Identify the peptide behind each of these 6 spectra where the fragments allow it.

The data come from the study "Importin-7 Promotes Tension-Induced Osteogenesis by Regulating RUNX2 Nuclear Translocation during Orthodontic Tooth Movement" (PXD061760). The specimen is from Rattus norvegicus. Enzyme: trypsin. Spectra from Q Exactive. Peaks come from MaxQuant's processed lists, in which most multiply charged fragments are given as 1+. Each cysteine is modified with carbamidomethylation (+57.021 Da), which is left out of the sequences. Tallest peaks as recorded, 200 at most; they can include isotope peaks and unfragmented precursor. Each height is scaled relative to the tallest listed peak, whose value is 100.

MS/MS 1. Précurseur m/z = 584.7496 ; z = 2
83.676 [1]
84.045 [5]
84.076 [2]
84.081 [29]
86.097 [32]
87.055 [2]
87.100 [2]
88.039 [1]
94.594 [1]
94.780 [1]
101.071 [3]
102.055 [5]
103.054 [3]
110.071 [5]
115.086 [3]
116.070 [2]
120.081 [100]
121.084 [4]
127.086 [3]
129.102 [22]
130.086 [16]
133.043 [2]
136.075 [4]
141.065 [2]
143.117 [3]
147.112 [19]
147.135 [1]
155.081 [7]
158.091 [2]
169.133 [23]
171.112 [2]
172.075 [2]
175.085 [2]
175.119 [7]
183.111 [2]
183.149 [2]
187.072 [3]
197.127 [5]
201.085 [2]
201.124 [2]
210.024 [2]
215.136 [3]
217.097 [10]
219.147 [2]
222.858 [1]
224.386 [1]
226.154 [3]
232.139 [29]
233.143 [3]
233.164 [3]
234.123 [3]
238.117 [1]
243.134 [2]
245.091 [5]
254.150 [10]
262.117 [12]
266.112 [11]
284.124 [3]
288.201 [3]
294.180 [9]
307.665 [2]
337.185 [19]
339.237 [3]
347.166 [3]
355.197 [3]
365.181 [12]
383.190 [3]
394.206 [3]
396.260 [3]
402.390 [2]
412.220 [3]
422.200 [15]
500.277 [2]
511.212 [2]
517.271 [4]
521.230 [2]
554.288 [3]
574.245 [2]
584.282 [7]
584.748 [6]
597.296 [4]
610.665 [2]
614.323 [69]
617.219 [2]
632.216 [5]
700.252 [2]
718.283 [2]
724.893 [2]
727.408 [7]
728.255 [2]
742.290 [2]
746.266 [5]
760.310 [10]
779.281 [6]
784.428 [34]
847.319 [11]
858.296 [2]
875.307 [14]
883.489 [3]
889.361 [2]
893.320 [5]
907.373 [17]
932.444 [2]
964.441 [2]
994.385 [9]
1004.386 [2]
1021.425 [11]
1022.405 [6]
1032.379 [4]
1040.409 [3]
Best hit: FNFGEEEFK with a sodium ion in place of a proton (+21.982 Da); the site is not settled, fairly confident, 90%
What each peak is:
| m/z | ion |
|---|---|
| 147.112 | y1 |
| 294.180 | y2 |
| 574.245 | y4 |
| 760.310 | y6 |
| 907.373 | y7 |
| 1021.425 | y8 |
| 511.212 | y8²⁺ |
| 262.117 | b2 |
| 746.266 | b6 |
| 875.307 | b7 |
| 129.102 | y1-H2O |
| 130.086 | y1-NH3 |
| 742.290 | y6-H2O |
| 889.361 | y7-H2O |
| 245.091 | b2-NH3 |
| 728.255 | b6-H2O |
| 858.296 | b7-NH3 |
| 234.123 | a2 |
| 847.319 | a7 |
| 584.748 | parent²⁺ |
| 84.045 | E-H2O immonium |
| 84.081 | K-NH3 immonium |
| 87.055 | N immonium |
| 102.055 | E immonium |
| 120.081 | F immonium |
| 121.084 | F immonium+i |

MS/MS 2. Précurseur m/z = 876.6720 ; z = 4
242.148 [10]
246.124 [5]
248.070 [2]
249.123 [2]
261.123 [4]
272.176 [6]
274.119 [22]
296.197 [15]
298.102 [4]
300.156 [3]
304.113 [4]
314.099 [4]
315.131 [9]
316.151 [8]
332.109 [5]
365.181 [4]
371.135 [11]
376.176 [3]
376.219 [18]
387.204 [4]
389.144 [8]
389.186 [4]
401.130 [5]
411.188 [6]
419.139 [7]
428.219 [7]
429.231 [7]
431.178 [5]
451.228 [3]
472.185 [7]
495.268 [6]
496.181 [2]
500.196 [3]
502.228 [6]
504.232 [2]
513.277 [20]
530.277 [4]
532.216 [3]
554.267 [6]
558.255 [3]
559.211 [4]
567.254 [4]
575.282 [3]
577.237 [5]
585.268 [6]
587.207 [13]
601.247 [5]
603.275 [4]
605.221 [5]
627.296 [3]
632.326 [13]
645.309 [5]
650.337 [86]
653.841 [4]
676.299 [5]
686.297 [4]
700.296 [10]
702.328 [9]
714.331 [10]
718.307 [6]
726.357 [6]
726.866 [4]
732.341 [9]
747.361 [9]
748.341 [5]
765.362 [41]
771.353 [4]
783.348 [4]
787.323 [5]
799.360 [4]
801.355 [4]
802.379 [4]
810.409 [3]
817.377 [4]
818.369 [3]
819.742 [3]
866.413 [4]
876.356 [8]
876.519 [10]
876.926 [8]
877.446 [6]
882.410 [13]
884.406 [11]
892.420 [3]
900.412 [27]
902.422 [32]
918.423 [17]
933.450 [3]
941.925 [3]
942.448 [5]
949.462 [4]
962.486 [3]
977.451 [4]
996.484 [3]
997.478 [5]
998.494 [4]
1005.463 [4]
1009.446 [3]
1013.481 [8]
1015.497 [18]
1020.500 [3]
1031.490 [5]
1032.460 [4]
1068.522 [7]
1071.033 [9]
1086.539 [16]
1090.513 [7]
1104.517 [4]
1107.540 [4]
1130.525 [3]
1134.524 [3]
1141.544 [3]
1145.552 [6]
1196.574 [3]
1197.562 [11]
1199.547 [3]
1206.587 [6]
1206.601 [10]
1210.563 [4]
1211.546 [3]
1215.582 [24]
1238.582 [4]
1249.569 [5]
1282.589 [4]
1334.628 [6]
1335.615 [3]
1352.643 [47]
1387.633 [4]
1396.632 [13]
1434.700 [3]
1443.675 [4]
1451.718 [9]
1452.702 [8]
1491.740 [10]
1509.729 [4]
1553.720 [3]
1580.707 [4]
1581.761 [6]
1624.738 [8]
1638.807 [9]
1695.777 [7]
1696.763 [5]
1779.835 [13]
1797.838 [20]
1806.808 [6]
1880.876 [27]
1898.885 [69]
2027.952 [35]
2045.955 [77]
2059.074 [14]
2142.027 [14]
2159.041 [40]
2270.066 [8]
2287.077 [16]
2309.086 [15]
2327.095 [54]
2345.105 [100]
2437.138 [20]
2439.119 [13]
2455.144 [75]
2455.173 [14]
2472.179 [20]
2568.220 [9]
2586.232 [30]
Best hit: LTVDTDSWLQGEIFTCSVVHEALHN[+0.9840]HHTQK, confident, 99%
Molecular formula: C153H231N43O50S
Calculated monoisotopic mass: 3502.6576 Da
Matched intensity: 68%
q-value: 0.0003
Residues the ladder does not order: T2-D4, G11-E12, C16-V18, T28-K30
What each peak is:
| m/z | ion |
|---|---|
| 376.219 | y3 |
| 513.277 | y4 |
| 650.337 | y5 |
| 765.362 | y6 |
| 902.422 | y7 |
| 1015.497 | y8 |
| 1086.539 | y9 |
| 1215.582 | y10 |
| 1352.643 | y11 |
| 1451.718 | y12 |
| 726.357 | y12²⁺ |
| 1797.838 | y15 |
| 1898.885 | y16 |
| 2045.955 | y17 |
| 2159.041 | y18 |
| 2345.105 | y20 |
| 2586.232 | y22 |
| 1695.777 | y29²⁺ |
| 429.231 | b4 |
| 530.277 | b5 |
| 645.309 | b6 |
| 732.341 | b7 |
| 918.423 | b8 |
| 1031.490 | b9 |
| 495.268 | y4-H2O |
| 632.326 | y5-H2O |
| 747.361 | y6-H2O |
| 748.341 | y6-NH3 |
| 884.406 | y7-H2O |
| 1068.522 | y9-H2O |
| 1197.562 | y10-H2O |
| 1334.628 | y11-H2O |
| 1434.700 | y12-NH3 |
| 810.409 | y14-H2O²⁺ |
| 1779.835 | y15-H2O |
| 1880.876 | y16-H2O |
| 2027.952 | y17-H2O |
| 2142.027 | y18-NH3 |
| 2270.066 | y19-H2O |
| 2327.095 | y20-H2O |
| 2455.144 | y21-H2O |
| 2568.220 | y22-H2O |
| 296.197 | b3-H2O |
| 627.296 | b6-H2O |
| 714.331 | b7-H2O |
| 900.412 | b8-H2O |
| 1013.481 | b9-H2O |
| 1141.544 | b10-H2O |
| 1199.547 | b11-NH3 |
| 242.148 | LQ internal |
| 246.124 | SW-CO internal |
| 248.070 | CS internal |
| 249.123 | FT internal |
| 274.119 | SW internal |
| 300.156 | GEI internal |
| 304.113 | TDS internal |
| 314.099 | DTD-H2O internal |
| 315.131 | QGE internal |
| 316.151 | TVD internal |
| 332.109 | DTD internal |
| 371.135 | DSW-H2O internal |
| 387.204 | SWL internal |
| 389.144 | DSW internal |
| 419.139 | DTDS internal |
| 431.178 | VDTD internal |
| 451.228 | HEAL internal |
| 496.181 | FTCS internal |
| 502.228 | DSWL internal |
| 504.232 | HHTQ internal |

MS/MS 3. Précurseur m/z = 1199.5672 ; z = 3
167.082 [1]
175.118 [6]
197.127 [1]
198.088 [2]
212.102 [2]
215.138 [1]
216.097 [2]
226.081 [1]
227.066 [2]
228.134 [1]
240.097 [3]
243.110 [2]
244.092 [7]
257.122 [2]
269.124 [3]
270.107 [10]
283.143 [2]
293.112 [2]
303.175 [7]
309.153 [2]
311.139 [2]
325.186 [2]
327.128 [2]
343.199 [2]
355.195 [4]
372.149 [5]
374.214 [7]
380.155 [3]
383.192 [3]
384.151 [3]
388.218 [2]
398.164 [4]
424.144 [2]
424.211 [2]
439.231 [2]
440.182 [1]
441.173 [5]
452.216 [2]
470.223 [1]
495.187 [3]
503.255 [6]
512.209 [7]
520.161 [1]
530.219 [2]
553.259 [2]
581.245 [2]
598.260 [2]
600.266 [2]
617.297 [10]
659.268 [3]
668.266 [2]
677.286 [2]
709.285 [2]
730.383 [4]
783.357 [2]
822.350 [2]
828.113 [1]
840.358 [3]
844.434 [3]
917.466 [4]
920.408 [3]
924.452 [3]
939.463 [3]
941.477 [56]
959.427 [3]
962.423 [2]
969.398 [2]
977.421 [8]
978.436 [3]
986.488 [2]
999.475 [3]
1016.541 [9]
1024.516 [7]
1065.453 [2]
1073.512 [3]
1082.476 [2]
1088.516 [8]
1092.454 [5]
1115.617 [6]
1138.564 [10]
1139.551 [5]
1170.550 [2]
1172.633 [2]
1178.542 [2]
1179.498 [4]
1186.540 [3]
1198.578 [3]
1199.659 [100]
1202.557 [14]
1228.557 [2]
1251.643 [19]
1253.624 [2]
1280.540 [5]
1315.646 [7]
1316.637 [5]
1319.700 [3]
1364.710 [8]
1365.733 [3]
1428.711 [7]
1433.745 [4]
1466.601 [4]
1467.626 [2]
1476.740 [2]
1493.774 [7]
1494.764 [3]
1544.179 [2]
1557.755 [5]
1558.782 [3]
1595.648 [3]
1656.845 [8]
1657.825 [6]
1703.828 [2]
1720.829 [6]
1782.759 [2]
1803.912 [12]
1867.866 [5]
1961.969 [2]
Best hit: KDVSLTCLVVGFNPGDISVEWTSN[+0.9840]GHTEENYK, confident, 99%
Molecular formula: C157H238N40O55S
Calculated monoisotopic mass: 3595.6777 Da
Matched intensity: 13%
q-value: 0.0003
Residues the ladder does not order: K1-V3, S4-L8, P14-V19, T27-E28, N30-K32
What each peak is:
| m/z | ion |
|---|---|
| 424.211 | y3 |
| 553.259 | y4 |
| 783.357 | y6 |
| 920.408 | y7 |
| 977.421 | y8 |
| 1092.454 | y9 |
| 1179.498 | y10 |
| 1280.540 | y11 |
| 1466.601 | y12 |
| 1595.648 | y13 |
| 1082.476 | y19²⁺ |
| 343.199 | b3 |
| 917.466 | b8 |
| 1016.541 | b9 |
| 1115.617 | b10 |
| 1172.633 | b11 |
| 1319.700 | b12 |
| 1433.745 | b13 |
| 959.427 | y8-H2O |
| 581.245 | y10-H2O²⁺ |
| 325.186 | b3-H2O |

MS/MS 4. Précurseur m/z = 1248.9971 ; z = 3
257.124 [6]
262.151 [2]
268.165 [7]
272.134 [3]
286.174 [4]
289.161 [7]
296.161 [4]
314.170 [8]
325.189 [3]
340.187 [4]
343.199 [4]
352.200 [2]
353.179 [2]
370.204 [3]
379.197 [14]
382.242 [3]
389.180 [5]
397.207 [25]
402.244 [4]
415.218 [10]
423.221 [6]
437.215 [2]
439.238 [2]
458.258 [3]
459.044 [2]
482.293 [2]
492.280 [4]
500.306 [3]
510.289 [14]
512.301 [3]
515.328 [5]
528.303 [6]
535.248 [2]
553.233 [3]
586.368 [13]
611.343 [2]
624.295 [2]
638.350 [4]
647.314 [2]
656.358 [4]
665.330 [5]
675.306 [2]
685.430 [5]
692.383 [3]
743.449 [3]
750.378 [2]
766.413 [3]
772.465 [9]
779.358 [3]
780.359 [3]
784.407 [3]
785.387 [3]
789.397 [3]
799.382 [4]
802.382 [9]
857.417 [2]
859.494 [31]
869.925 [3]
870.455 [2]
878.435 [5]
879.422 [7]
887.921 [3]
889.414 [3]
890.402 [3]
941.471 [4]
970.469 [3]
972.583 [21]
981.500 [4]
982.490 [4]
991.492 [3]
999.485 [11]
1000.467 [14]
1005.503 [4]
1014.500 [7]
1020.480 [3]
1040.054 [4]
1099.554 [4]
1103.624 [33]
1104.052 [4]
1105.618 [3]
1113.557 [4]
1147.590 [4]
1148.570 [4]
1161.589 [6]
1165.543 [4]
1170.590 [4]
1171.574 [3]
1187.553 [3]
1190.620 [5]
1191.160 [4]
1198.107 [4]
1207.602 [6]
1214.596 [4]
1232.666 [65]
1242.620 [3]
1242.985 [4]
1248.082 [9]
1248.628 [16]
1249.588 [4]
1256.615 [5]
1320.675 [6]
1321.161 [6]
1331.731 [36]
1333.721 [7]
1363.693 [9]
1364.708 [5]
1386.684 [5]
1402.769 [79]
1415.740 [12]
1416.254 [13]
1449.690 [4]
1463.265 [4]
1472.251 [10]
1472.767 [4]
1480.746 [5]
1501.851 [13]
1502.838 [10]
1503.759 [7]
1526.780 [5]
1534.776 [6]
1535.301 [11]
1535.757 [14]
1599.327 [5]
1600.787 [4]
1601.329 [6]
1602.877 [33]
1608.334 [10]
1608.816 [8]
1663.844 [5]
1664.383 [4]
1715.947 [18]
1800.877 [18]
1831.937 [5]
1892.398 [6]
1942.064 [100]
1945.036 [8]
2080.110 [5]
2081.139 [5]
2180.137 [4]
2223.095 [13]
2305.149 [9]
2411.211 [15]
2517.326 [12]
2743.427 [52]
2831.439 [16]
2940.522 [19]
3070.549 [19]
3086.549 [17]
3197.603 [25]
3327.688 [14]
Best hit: ELATLQQQSPEHSLTHPELTVAVEMLSSVALINR picked at isotope +3, confident, 99%
Molecular formula: C162H269N45O54S
Calculated monoisotopic mass: 3740.9407 Da
Matched intensity: 64%
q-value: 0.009
Residues the ladder does not order: E1-A3, P10-E11, H12-S13, P17-E18, N33-R34
What each peak is:
| m/z | ion |
|---|---|
| 289.161 | y2 |
| 402.244 | y3 |
| 515.328 | y4 |
| 586.368 | y5 |
| 685.430 | y6 |
| 772.465 | y7 |
| 859.494 | y8 |
| 972.583 | y9 |
| 1103.624 | y10 |
| 1232.666 | y11 |
| 1331.731 | y12 |
| 1402.769 | y13 |
| 1501.851 | y14 |
| 1602.877 | y15 |
| 1715.947 | y16 |
| 1942.064 | y18 |
| 1040.054 | y19²⁺ |
| 2180.137 | y20 |
| 2517.326 | y23 |
| 2743.427 | y25 |
| 1415.740 | y26²⁺ |
| 3086.549 | y28 |
| 3327.688 | y30 |
| 1664.383 | y30²⁺ |
| 314.170 | b3 |
| 415.218 | b4 |
| 528.303 | b5 |
| 656.358 | b6 |
| 784.407 | b7 |
| 1449.690 | b13 |
| 1663.844 | b15 |
| 1800.877 | b16 |
| 1170.590 | b21²⁺ |
| 2411.211 | b22 |
| 272.134 | y2-NH3 |
| 1363.693 | y25-NH3²⁺ |
| 2940.522 | y27-H2O |
| 1534.776 | y28-H2O²⁺ |
| 1535.301 | y28-NH3²⁺ |
| 3197.603 | y29-NH3 |
| 1599.327 | y29-NH3²⁺ |
| 296.161 | b3-H2O |
| 397.207 | b4-H2O |
| 510.289 | b5-H2O |
| 638.350 | b6-H2O |
| 766.413 | b7-H2O |
| 981.500 | b9-H2O |
| 982.490 | b9-NH3 |
| 1207.602 | b11-H2O |
| 2223.095 | b20-H2O |
| 1161.589 | b21-H2O²⁺ |
| 286.174 | a3 |
| 500.306 | a5 |
| 257.124 | QQ internal |
| 340.187 | PEL internal |
| 343.199 | TLQ internal |
| 352.200 | LTH internal |

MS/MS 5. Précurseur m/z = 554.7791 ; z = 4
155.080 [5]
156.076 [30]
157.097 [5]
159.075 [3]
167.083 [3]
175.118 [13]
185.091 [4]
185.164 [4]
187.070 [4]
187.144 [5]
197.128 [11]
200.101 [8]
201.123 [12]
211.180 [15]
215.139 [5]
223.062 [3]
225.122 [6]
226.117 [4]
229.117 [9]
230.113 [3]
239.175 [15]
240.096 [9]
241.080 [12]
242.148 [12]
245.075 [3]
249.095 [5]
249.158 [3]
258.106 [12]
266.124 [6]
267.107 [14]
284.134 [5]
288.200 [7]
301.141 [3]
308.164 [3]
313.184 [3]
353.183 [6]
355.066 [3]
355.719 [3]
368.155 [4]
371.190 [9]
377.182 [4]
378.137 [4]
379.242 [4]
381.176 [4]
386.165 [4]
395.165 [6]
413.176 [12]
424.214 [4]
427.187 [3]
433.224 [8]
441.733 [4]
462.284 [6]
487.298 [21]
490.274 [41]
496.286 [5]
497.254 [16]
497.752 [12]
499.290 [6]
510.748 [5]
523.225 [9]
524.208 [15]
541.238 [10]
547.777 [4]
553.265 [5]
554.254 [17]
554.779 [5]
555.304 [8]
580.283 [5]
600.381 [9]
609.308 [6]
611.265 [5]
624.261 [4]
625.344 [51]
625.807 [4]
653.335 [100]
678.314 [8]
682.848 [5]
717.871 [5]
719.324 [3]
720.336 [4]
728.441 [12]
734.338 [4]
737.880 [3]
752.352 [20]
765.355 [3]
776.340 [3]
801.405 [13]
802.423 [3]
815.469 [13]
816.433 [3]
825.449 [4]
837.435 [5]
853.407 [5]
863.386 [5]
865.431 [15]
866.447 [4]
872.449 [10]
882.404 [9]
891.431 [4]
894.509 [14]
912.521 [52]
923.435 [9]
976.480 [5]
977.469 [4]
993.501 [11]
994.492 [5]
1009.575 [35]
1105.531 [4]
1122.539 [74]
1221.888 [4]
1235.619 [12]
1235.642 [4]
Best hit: KLHDEEIQELQAQIQEQH, confident, 99%
Molecular formula: C94H150N28O34
Calculated monoisotopic mass: 2215.0869 Da
Matched intensity: 31%
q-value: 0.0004
Residues the ladder does not order: K1-H3, D4-E6, Q13-I14
What each peak is:
| m/z | ion |
|---|---|
| 156.076 | y1 |
| 284.134 | y2 |
| 413.176 | y3 |
| 541.238 | y4 |
| 853.407 | y7 |
| 547.777 | y9²⁺ |
| 379.242 | b3 |
| 752.352 | b6 |
| 865.431 | b7 |
| 433.224 | b7²⁺ |
| 993.501 | b8 |
| 497.254 | b8²⁺ |
| 1122.539 | b9 |
| 1235.619 | b10 |
| 717.871 | b12²⁺ |
| 266.124 | y2-H2O |
| 267.107 | y2-NH3 |
| 395.165 | y3-H2O |
| 523.225 | y4-H2O |
| 524.208 | y4-NH3 |
| 765.355 | y6-NH3 |
| 734.338 | b6-H2O |
| 424.214 | b7-H2O²⁺ |
| 976.480 | b8-NH3 |
| 1105.531 | b9-NH3 |
| 609.308 | b10-H2O²⁺ |
| 554.779 | parent⁴⁺ |
| 313.184 | LQA internal |
| 353.183 | EIQ-H2O internal |
| 368.155 | QEQ-H2O internal |
| 371.190 | EIQ internal |
| 386.165 | QEQ internal |
| 497.752 | b8²⁺+i |

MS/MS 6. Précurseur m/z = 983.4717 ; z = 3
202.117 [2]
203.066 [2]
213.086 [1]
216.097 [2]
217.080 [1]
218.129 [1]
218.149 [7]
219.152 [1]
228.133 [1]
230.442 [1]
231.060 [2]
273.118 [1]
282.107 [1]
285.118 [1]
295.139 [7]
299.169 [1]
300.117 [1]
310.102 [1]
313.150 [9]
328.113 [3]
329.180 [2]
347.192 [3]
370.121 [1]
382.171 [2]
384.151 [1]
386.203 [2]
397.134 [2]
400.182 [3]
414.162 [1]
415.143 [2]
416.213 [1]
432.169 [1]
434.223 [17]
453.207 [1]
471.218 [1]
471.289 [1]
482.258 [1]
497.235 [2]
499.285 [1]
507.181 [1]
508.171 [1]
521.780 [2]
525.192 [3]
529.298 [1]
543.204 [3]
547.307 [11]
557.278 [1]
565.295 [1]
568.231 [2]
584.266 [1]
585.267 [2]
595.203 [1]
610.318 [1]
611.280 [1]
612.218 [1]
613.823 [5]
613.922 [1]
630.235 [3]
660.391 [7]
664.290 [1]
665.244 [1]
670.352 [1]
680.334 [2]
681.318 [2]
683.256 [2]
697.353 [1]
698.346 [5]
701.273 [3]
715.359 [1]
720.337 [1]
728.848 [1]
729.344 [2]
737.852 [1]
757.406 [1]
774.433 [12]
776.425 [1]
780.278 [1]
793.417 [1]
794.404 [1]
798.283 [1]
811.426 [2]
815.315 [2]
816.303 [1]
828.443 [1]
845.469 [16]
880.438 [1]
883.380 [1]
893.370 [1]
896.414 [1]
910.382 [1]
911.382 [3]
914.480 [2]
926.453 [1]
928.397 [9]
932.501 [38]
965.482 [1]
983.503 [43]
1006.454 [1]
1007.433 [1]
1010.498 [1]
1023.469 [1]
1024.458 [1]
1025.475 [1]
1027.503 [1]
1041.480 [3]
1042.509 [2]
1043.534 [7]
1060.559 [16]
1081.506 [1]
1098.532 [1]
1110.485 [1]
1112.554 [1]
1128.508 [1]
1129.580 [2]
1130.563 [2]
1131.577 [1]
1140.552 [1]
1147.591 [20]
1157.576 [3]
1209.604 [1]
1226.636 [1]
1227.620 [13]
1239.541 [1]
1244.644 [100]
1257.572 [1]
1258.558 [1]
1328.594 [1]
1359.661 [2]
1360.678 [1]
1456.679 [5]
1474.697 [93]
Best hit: no reliable match